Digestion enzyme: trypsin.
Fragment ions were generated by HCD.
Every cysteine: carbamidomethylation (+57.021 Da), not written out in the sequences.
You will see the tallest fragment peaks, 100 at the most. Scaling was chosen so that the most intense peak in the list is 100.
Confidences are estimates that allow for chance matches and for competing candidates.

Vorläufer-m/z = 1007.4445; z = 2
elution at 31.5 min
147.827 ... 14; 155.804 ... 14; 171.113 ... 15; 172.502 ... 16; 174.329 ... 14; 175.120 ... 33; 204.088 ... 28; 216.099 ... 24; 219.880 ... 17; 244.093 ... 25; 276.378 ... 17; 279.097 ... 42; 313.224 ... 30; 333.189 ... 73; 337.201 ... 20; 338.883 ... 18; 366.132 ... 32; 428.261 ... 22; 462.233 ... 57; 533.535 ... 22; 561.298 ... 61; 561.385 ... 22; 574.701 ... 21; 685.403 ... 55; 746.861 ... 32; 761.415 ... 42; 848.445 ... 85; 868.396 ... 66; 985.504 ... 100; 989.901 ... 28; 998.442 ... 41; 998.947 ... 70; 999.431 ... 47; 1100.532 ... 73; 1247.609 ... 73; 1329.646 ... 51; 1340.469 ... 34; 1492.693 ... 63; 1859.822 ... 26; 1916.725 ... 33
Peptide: YDNEGSTFDHSSIVEGTR
Conf.: 99%
Calculated mass: 2012.8712 Da; Precursor error: +1.6 ppm; Observed mass: 2012.874 Da
Fragment ions: y1+ at 175.120; int(NE-CO) at 216.099; int(NE) at 244.093; b2+ at 279.097; y3+ at 333.189; y4+ at 462.233; y5+ at 561.298; y14++ at 746.861; y7+ at 761.415; y8+ at 848.445; y16++ at 868.396; y9+ at 985.504; prec-H2O++ at 998.442; prec-H2O++ isotope at 998.947; y10+ at 1100.532; y11+ at 1247.609; y14+ at 1492.693